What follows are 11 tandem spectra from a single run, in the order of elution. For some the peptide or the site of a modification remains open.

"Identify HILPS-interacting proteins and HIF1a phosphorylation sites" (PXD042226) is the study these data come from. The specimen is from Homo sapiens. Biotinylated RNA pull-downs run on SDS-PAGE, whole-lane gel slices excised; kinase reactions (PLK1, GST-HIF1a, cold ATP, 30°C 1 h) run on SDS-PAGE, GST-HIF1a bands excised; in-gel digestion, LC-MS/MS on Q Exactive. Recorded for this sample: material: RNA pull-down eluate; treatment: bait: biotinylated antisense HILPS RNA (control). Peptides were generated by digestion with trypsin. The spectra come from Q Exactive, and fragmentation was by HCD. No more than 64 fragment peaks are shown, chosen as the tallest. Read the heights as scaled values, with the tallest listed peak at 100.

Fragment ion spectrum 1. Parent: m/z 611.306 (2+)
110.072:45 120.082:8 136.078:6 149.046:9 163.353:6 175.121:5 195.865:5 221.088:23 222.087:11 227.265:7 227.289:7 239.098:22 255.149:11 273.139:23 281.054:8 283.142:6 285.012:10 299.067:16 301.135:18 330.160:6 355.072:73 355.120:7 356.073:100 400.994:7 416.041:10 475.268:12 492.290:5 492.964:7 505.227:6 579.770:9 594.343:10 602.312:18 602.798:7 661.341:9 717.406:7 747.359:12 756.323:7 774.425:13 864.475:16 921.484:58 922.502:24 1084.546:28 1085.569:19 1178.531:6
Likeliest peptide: HYFIE(+57.02)VNSR
Confidence in the match: 75%
Competing matches: something unlisted (25%)
Fragment ions:
110.072 45 Imm-H
120.082 8 Imm-F
136.078 6 Imm-Y
149.046 9 ?
163.353 6 ?
175.121 5 y1
195.865 5 ?
221.088 23 ?
222.087 11 ?
227.265 7 ?
227.289 7 ?
239.098 22 ?
255.149 11 ?
273.139 23 a2
281.054 8 ?
283.142 6 ?
285.012 10 ?
299.067 16 ?
301.135 18 b2
330.160 6 ?
355.072 73 ?
355.120 7 ?
356.073 100 ?
400.994 7 ?
416.041 10 ?
475.268 12 y4
492.290 5 ?
492.964 7 ?
505.227 6 ?
579.770 9 ?
594.343 10 ?
602.312 18 precursor-H2O 2+
602.798 7 precursor-NH3 2+
661.341 9 y5
717.406 7 ?
747.359 12 b5
756.323 7 ?
774.425 13 y6
864.475 16 ?
921.484 58 y7
922.502 24 ?
1084.546 28 y8
1085.569 19 ?
1178.531 6 ?

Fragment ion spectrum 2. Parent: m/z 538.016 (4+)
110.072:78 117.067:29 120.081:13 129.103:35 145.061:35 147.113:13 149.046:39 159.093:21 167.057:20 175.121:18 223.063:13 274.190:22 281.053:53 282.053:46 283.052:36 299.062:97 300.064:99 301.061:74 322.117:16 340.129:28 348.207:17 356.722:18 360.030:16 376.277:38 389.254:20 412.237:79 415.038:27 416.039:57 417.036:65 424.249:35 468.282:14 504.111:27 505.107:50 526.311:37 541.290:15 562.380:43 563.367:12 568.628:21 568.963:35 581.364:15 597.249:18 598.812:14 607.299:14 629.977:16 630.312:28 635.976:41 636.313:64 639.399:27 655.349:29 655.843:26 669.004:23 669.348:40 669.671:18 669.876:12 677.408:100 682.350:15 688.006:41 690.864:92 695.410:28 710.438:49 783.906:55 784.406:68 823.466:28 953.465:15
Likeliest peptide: SGVSDHWALDD(-18.01)HHALHLTR
Confidence in the match: 80%
Competing matches: SGVSDHWALD(-18.01)DHHALHLTR (5%); something unlisted (15%)
The doubt is over which residue is modified.
Fragment ions, taking the likeliest candidate:
110.072 78 Imm-H
117.067 29 a2
120.081 13 ?
129.103 35 ?
145.061 35 b2
147.113 13 ?
149.046 39 ?
159.093 21 Imm-W
167.057 20 ?
175.121 18 y1
223.063 13 ?
274.190 22 ?
281.053 53 ?
282.053 46 ?
283.052 36 ?
299.062 97 ?
300.064 99 ?
301.061 74 ?
322.117 16 int(SDH-H2O)
340.129 28 int(SDH)
348.207 17 ?
356.722 18 ?
360.030 16 ?
376.277 38 ?
389.254 20 y3
412.237 79 ?
415.038 27 ?
416.039 57 ?
417.036 65 ?
424.249 35 y7 2+
468.282 14 ?
504.111 27 ?
505.107 50 ?
526.311 37 y4
541.290 15 y9 2+
562.380 43 ?
563.367 12 ?
568.628 21 y14 3+
568.963 35 y14 3+ isotope
581.364 15 ?
597.249 18 ?
598.812 14 y10 2+
607.299 14 ?
629.977 16 ?
630.312 28 ?
635.976 41 y16 3+
636.313 64 y16 3+ isotope
639.399 27 y5
655.349 29 y11 2+
655.843 26 ?
669.004 23 y17 3+
669.348 40 ?
669.671 18 ?
669.876 12 ?
677.408 100 ?
682.350 15 y12-NH3 2+
688.006 41 y18 3+
690.864 92 y12 2+
695.410 28 ?
710.438 49 y6
783.906 55 y13 2+
784.406 68 y13 2+ isotope
823.466 28 ?
953.465 15 b9

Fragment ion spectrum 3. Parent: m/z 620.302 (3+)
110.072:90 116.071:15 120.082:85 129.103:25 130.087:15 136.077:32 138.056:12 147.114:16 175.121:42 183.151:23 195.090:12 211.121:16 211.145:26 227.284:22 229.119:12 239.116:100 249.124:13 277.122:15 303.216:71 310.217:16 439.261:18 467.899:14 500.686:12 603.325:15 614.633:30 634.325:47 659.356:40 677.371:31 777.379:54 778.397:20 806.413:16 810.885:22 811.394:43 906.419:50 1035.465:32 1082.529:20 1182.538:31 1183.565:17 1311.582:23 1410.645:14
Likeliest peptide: HTPLVEFEEE(+14.02)ESDKR
Confidence in the match: 85%
Competing matches: something unlisted (15%)
Mods: methylation on E10
Monoisotopic mass: 1857.8745 Da
Fragment ions:
110.072 90 Imm-H
116.071 15 ?
120.082 85 Imm-F
129.103 25 ?
130.087 15 ?
136.077 32 ?
138.056 12 ?
147.114 16 ?
175.121 42 y1
183.151 23 int(PL-CO)
195.090 12 ?
211.121 16 a2
211.145 26 int(PL)
227.284 22 ?
229.119 12 int(VE)
239.116 100 b2
249.124 13 int(EF-CO)
277.122 15 int(EF)
303.216 71 y2
310.217 16 int(PLV)
439.261 18 int(PLVE)
467.899 14 ?
500.686 12 ?
603.325 15 ?
614.633 30 precursor-NH3 3+
634.325 47 y5
659.356 40 b6-H2O
677.371 31 b6
777.379 54 y6
778.397 20 ?
806.413 16 ?
810.885 22 ?
811.394 43 ?
906.419 50 y7
1035.465 32 y8
1082.529 20 b9
1182.538 31 y9
1183.565 17 ?
1311.582 23 y10
1410.645 14 y11

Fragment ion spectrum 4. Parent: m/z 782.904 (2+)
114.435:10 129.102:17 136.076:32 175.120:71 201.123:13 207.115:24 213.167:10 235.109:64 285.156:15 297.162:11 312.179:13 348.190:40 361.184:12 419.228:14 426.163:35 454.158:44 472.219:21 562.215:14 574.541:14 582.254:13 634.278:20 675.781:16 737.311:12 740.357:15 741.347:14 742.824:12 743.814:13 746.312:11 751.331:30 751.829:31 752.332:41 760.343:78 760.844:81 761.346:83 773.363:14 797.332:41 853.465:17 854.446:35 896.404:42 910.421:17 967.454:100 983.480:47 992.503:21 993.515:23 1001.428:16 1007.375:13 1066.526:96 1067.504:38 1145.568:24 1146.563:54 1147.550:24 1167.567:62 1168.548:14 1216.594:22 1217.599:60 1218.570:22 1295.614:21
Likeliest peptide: LGVQTVAVYSE(+57.02)ADR
Confidence in the match: 70%
Competing matches: something unlisted (30%)
Fragment ions:
114.435 10 ?
129.102 17 ?
136.076 32 Imm-Y
175.120 71 y1
201.123 13 ?
207.115 24 ?
213.167 10 ?
235.109 64 ?
285.156 15 int(GVQ)
297.162 11 ?
312.179 13 ?
348.190 40 ?
361.184 12 y3
419.228 14 ?
426.163 35 ?
454.158 44 ?
472.219 21 ?
562.215 14 ?
574.541 14 ?
582.254 13 ?
634.278 20 y5
675.781 16 ?
737.311 12 ?
740.357 15 ?
741.347 14 ?
742.824 12 ?
743.814 13 ?
746.312 11 ?
751.331 30 ?
751.829 31 ?
752.332 41 ?
760.343 78 ?
760.844 81 ?
761.346 83 ?
773.363 14 ?
797.332 41 y6
853.465 17 ?
854.446 35 ?
896.404 42 y7
910.421 17 ?
967.454 100 y8
983.480 47 ?
992.503 21 ?
993.515 23 ?
1001.428 16 ?
1007.375 13 ?
1066.526 96 y9
1067.504 38 ?
1145.568 24 ?
1146.563 54 ?
1147.550 24 ?
1167.567 62 y10
1168.548 14 ?
1216.594 22 ?
1217.599 60 ?
1218.570 22 ?
1295.614 21 y11

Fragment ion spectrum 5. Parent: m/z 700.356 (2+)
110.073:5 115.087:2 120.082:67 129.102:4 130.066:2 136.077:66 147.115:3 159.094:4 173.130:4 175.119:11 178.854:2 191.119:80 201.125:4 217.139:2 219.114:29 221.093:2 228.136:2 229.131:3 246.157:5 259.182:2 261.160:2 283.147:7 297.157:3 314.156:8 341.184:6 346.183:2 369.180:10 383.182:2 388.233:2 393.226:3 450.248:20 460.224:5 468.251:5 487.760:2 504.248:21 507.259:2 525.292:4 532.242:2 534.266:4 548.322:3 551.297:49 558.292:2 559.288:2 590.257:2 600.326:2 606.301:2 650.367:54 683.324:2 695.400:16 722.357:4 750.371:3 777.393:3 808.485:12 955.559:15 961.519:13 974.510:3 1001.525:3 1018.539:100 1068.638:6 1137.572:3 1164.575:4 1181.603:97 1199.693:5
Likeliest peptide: AFYGD(-18.01)TLVTGFAR
Confidence in the match: 65%
Competing matches: AFYGDT(-18.01)LVTGFAR (25%)
The doubt is over which residue is modified.
Fragment ions, taking the likeliest candidate:
110.073 5 ?
115.087 2 ?
120.082 67 Imm-F
129.102 4 ?
130.066 2 ?
136.077 66 Imm-Y
147.115 3 ?
159.094 4 ?
173.130 4 int(VT-CO)
175.119 11 y1
178.854 2 ?
191.119 80 a2
201.125 4 int(VT)
217.139 2 ?
219.114 29 b2
221.093 2 int(YG)
228.136 2 ?
229.131 3 y2-NH3
246.157 5 y2
259.182 2 ?
261.160 2 ?
283.147 7 ?
297.157 3 ?
314.156 8 ?
341.184 6 ?
346.183 2 ?
369.180 10 int(GD(-18.01)TL)
383.182 2 ?
388.233 2 ?
393.226 3 y3
450.248 20 y4
460.224 5 ?
468.251 5 ?
487.760 2 ?
504.248 21 ?
507.259 2 ?
525.292 4 ?
532.242 2 ?
534.266 4 y5-NH3
548.322 3 ?
551.297 49 y5
558.292 2 ?
559.288 2 ?
590.257 2 ?
600.326 2 ?
606.301 2 ?
650.367 54 y6
683.324 2 ?
695.400 16 ?
722.357 4 ?
750.371 3 ?
777.393 3 ?
808.485 12 ?
955.559 15 ?
961.519 13 y9
974.510 3 ?
1001.525 3 ?
1018.539 100 y10
1068.638 6 ?
1137.572 3 ?
1164.575 4 y11-NH3
1181.603 97 y11
1199.693 5 ?

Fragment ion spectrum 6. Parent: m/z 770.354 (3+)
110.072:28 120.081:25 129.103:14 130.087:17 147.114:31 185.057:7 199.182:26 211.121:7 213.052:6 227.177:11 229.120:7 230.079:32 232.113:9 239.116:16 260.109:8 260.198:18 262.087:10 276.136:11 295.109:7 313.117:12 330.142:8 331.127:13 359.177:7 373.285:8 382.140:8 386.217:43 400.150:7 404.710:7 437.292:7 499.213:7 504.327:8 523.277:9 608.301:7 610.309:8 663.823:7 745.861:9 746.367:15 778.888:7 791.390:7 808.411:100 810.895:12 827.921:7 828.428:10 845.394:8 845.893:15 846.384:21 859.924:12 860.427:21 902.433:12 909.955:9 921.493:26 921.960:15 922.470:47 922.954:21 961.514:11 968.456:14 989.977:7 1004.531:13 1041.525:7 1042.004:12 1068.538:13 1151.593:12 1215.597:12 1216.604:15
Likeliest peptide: DNTC(+57.02)VVEFQ(+0.98)FM(+15.99)LPTSHPNR
Confidence in the match: 95%
Mods: carbamidomethylation on C4, deamidation on Q9 and oxidation on M11
Monoisotopic mass: 2308.0253 Da
Fragment ions:
110.072 28 Imm-H
120.081 25 Imm-F
129.103 14 ?
130.087 17 ?
147.114 31 ?
185.057 7 ?
199.182 26 ?
211.121 7 ?
213.052 6 b2-NH3
227.177 11 ?
229.120 7 int(VE)
230.079 32 b2
232.113 9 int(C(+57.02)V-CO)
239.116 16 ?
260.109 8 int(C(+57.02)V)
260.198 18 ?
262.087 10 int(TC(+57.02))
276.136 11 ?
295.109 7 ?
313.117 12 b3-H2O
330.142 8 ?
331.127 13 b3
359.177 7 int(C(+57.02)VV)
373.285 8 ?
382.140 8 ?
386.217 43 y3
400.150 7 ?
404.710 7 y7 2+
437.292 7 ?
499.213 7 ?
504.327 8 ?
523.277 9 y4
608.301 7 y10 2+
610.309 8 y5
663.823 7 y11-H2O 2+
745.861 9 ?
746.367 15 y12 2+
778.888 7 y13-CH4SO 2+
791.390 7 y7-NH3
808.411 100 y7
810.895 12 y13 2+
827.921 7 ?
828.428 10 ?
845.394 8 ?
845.893 15 ?
846.384 21 ?
859.924 12 ?
860.427 21 y14 2+
902.433 12 ?
909.955 9 y15 2+
921.493 26 y8
921.960 15 ?
922.470 47 ?
922.954 21 ?
961.514 11 ?
968.456 14 ?
989.977 7 y16 2+
1004.531 13 y9-CH4SO
1041.525 7 ?
1042.004 12 ?
1068.538 13 y9
1151.593 12 ?
1215.597 12 y10
1216.604 15 y10 isotope

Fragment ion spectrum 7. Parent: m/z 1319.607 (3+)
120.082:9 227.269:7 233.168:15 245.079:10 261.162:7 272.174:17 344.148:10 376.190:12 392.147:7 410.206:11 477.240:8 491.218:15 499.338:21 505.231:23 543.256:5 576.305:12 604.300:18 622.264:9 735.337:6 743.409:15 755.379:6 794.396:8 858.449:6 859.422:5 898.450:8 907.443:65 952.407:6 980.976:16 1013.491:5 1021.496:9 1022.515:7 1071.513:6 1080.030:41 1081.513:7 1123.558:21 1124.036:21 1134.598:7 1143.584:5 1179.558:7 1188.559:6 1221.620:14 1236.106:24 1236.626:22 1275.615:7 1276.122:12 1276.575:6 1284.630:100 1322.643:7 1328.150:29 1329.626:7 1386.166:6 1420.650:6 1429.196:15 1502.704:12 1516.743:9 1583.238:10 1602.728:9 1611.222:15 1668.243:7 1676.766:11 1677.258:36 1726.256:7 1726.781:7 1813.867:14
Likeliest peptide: IFDEVMGC(+57.02)FSDSPPQSPTFPEAGHTSLYDEDKVPR via the M+1 peak
Confidence in the match: 99%
Mods: carbamidomethylation on C8
Monoisotopic mass: 3954.7717 Da
Fragment ions:
120.082 9 Imm-F
227.269 7 ?
233.168 15 a2
245.079 10 int(DE)
261.162 7 b2
272.174 17 y2
344.148 10 int(DEV)
376.190 12 b3
392.147 7 int(FDE)
410.206 11 int(SPPQ)
477.240 8 a4
491.218 15 int(FDEV)
499.338 21 y4
505.231 23 b4
543.256 5 ?
576.305 12 a5
604.300 18 b5
622.264 9 ?
735.337 6 b6
743.409 15 y6
755.379 6 ?
794.396 8 y14 2+
858.449 6 y7
859.422 5 ?
898.450 8 y16-H2O 2+
907.443 65 y16 2+
952.407 6 b8
980.976 16 y17 2+
1013.491 5 ?
1021.496 9 y8
1022.515 7 y18-H2O 2+
1071.513 6 y19-NH3 2+
1080.030 41 y19 2+
1081.513 7 ?
1123.558 21 y20 2+
1124.036 21 ?
1134.598 7 y9
1143.584 5 ?
1179.558 7 ?
1188.559 6 ?
1221.620 14 y10
1236.106 24 y22 2+
1236.626 22 ?
1275.615 7 y23-H2O 2+
1276.122 12 y23-NH3 2+
1276.575 6 ?
1284.630 100 y23 2+
1322.643 7 y11
1328.150 29 y24 2+
1329.626 7 ?
1386.166 6 ?
1420.650 6 y26-NH3 2+
1429.196 15 y26 2+
1502.704 12 y27 2+
1516.743 9 y13
1583.238 10 ?
1602.728 9 y29-NH3 2+
1611.222 15 y29 2+
1668.243 7 y30-NH3 2+
1676.766 11 y30 2+
1677.258 36 y30 2+ isotope
1726.256 7 ?
1726.781 7 ?
1813.867 14 y16

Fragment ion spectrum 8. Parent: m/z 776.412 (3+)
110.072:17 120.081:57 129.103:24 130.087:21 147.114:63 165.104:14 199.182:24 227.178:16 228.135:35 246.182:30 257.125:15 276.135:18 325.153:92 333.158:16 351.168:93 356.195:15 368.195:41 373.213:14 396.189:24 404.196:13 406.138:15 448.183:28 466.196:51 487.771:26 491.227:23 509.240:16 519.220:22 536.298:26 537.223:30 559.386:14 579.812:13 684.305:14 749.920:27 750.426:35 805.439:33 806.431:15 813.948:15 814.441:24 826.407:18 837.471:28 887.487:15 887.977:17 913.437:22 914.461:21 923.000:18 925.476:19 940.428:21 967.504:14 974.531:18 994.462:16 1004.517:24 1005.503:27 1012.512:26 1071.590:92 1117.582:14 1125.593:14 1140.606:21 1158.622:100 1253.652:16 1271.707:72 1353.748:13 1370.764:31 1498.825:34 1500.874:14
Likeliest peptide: LD(-18.01)NASAFQGAVISPHYDSLLVK
Confidence in the match: 85%
Competing matches: something unlisted (15%)
Mods: dehydration on D2
Monoisotopic mass: 2326.1957 Da
Fragment ions:
110.072 17 Imm-H
120.081 57 Imm-F
129.103 24 y1-H2O
130.087 21 y1-NH3
147.114 63 y1
165.104 14 ?
199.182 24 int(LL-CO)
227.178 16 int(LL)
228.135 35 int(GAV)
246.182 30 y2
257.125 15 int(QGA)
276.135 18 int(FQ)
325.153 92 b3
333.158 16 int(FQG)
351.168 93 ?
356.195 15 int(QGAV)
368.195 41 a4
373.213 14 ?
396.189 24 b4
404.196 13 int(AFQG)
406.138 15 ?
448.183 28 ?
466.196 51 b5-NH3
487.771 26 y8 2+
491.227 23 ?
509.240 16 ?
519.220 22 ?
536.298 26 y9 2+
537.223 30 ?
559.386 14 y5
579.812 13 y10 2+
684.305 14 b7-NH3
749.920 27 y14 2+
750.426 35 y14 2+ isotope
805.439 33 y15-NH3 2+
806.431 15 ?
813.948 15 y15 2+
814.441 24 ?
826.407 18 ?
837.471 28 y7
887.487 15 y16 2+
887.977 17 ?
913.437 22 ?
914.461 21 ?
923.000 18 y17 2+
925.476 19 ?
940.428 21 b10-NH3
967.504 14 ?
974.531 18 y8
994.462 16 ?
1004.517 24 ?
1005.503 27 ?
1012.512 26 ?
1071.590 92 y9
1117.582 14 ?
1125.593 14 ?
1140.606 21 y10-H2O
1158.622 100 y10
1253.652 16 ?
1271.707 72 y11
1353.748 13 y12-NH3
1370.764 31 y12
1498.825 34 y14
1500.874 14 ?

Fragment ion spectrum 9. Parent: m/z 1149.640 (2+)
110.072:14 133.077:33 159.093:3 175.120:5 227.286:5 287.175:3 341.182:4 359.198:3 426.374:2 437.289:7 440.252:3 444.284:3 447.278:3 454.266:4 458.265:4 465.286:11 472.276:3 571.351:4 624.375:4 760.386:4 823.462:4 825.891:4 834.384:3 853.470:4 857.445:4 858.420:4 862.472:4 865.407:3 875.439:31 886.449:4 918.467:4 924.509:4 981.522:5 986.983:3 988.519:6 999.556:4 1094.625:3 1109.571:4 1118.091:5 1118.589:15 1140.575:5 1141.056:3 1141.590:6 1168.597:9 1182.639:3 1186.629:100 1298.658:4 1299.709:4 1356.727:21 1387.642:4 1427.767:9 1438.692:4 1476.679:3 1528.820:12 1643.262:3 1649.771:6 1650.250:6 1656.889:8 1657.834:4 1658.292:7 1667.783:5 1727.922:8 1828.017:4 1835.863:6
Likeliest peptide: IASSIVAQTAGIPTLPW(+15.99)SGSGLR
Confidence in the match: 35%
Competing matches: IASSIVAQTAGIPTLP(+15.99)WSGSGLR (5%); something unlisted (60%)
The doubt is over which residue is modified.
Fragment ions, taking the likeliest candidate:
110.072 14 ?
133.077 33 ?
159.093 3 Imm-W
175.120 5 y1
227.286 5 ?
287.175 3 ?
341.182 4 b4-H2O
359.198 3 b4
426.374 2 ?
437.289 7 ?
440.252 3 ?
444.284 3 a5
447.278 3 ?
454.266 4 b5-H2O
458.265 4 ?
465.286 11 ?
472.276 3 b5
571.351 4 b6
624.375 4 b7-H2O
760.386 4 y7-H2O
823.462 4 ?
825.891 4 ?
834.384 3 ?
853.470 4 b9-H2O
857.445 4 y8-H2O
858.420 4 y8-NH3
862.472 4 ?
865.407 3 ?
875.439 31 y8
886.449 4 ?
918.467 4 ?
924.509 4 b10-H2O
981.522 5 b11-H2O
986.983 3 ?
988.519 6 y9
999.556 4 b11
1094.625 3 b12-H2O
1109.571 4 ?
1118.091 5 ?
1118.589 15 ?
1140.575 5 ?
1141.056 3 ?
1141.590 6 ?
1168.597 9 y11-H2O
1182.639 3 ?
1186.629 100 y11
1298.658 4 ?
1299.709 4 y12
1356.727 21 y13
1387.642 4 ?
1427.767 9 y14
1438.692 4 ?
1476.679 3 ?
1528.820 12 y15
1643.262 3 ?
1649.771 6 ?
1650.250 6 ?
1656.889 8 y16
1657.834 4 ?
1658.292 7 ?
1667.783 5 ?
1727.922 8 y17
1828.017 4 ?
1835.863 6 ?

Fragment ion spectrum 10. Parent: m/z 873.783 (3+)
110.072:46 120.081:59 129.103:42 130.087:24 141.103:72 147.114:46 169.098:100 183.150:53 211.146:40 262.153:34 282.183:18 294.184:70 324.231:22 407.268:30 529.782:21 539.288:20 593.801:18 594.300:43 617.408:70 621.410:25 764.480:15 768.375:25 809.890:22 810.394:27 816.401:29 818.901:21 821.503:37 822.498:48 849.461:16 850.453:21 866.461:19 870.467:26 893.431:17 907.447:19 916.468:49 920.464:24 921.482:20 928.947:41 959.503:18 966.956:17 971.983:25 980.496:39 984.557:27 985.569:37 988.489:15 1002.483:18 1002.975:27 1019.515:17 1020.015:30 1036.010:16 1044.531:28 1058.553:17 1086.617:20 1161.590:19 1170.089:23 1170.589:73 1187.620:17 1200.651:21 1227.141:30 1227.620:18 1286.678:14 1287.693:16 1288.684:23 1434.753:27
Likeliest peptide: APITSLHEAHEFSNTYGFPIIFK
Confidence in the match: 99%
Mods: none
Monoisotopic mass: 2618.3169 Da
Fragment ions:
110.072 46 Imm-H
120.081 59 Imm-F
129.103 42 y1-H2O
130.087 24 y1-NH3
141.103 72 a2
147.114 46 y1
169.098 100 b2
183.150 53 ?
211.146 40 ?
262.153 34 ?
282.183 18 b3
294.184 70 y2
324.231 22 int(PII)
407.268 30 y3
529.782 21 ?
539.288 20 ?
593.801 18 b11 2+
594.300 43 ?
617.408 70 y5
621.410 25 ?
764.480 15 y6
768.375 25 ?
809.890 22 b15-NH3 2+
810.394 27 b15-NH3 2+ isotope
816.401 29 ?
818.901 21 ?
821.503 37 y7
822.498 48 ?
849.461 16 b8
850.453 21 ?
866.461 19 ?
870.467 26 ?
893.431 17 ?
907.447 19 ?
916.468 49 ?
920.464 24 ?
921.482 20 ?
928.947 41 ?
959.503 18 ?
966.956 17 ?
971.983 25 ?
980.496 39 ?
984.557 27 y8
985.569 37 ?
988.489 15 ?
1002.483 18 ?
1002.975 27 ?
1019.515 17 ?
1020.015 30 ?
1036.010 16 ?
1044.531 28 ?
1058.553 17 ?
1086.617 20 ?
1161.590 19 ?
1170.089 23 ?
1170.589 73 ?
1187.620 17 ?
1200.651 21 ?
1227.141 30 ?
1227.620 18 ?
1286.678 14 y11
1287.693 16 y11 isotope
1288.684 23 ?
1434.753 27 ?

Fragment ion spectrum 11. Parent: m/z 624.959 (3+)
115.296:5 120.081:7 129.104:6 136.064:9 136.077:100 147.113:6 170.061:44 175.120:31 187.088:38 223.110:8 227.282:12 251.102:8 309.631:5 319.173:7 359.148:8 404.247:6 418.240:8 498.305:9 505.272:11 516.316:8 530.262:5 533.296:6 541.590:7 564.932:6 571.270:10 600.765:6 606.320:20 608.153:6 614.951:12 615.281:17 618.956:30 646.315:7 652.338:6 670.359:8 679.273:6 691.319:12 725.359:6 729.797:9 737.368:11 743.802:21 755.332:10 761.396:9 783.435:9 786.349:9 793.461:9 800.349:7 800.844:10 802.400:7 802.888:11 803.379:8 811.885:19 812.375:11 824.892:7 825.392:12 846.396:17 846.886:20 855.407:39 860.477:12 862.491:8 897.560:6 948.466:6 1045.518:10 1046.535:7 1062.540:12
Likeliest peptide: YSLQYYMGLAEELVR with a calcium ion in place of two protons (+37.947 Da); the site is not settled
Confidence in the match: 35%
Competing matches: something unlisted (65%)
Fragment ions:
115.296 5 ?
120.081 7 ?
129.104 6 ?
136.064 9 ?
136.077 100 Imm-Y
147.113 6 ?
170.061 44 ?
175.120 31 y1
187.088 38 ?
223.110 8 a2
227.282 12 ?
251.102 8 b2
309.631 5 ?
319.173 7 ?
359.148 8 ?
404.247 6 ?
418.240 8 ?
498.305 9 y4-H2O
505.272 11 ?
516.316 8 y4
530.262 5 ?
533.296 6 ?
541.590 7 y13 3+
564.932 6 ?
571.270 10 ?
600.765 6 y10-H2O 2+
606.320 20 ?
608.153 6 ?
614.951 12 ?
615.281 17 ?
618.956 30 precursor-H2O 3+
646.315 7 ?
652.338 6 ?
670.359 8 ?
679.273 6 ?
691.319 12 y11 2+
725.359 6 ?
729.797 9 ?
737.368 11 ?
743.802 21 ?
755.332 10 y12 2+
761.396 9 ?
783.435 9 ?
786.349 9 ?
793.461 9 ?
800.349 7 b6-H2O
800.844 10 ?
802.400 7 ?
802.888 11 y13-H2O 2+
803.379 8 y13-NH3 2+
811.885 19 y13 2+
812.375 11 ?
824.892 7 ?
825.392 12 ?
846.396 17 y14-H2O 2+
846.886 20 y14-NH3 2+
855.407 39 y14 2+
860.477 12 ?
862.491 8 ?
897.560 6 ?
948.466 6 ?
1045.518 10 ?
1046.535 7 ?
1062.540 12 ?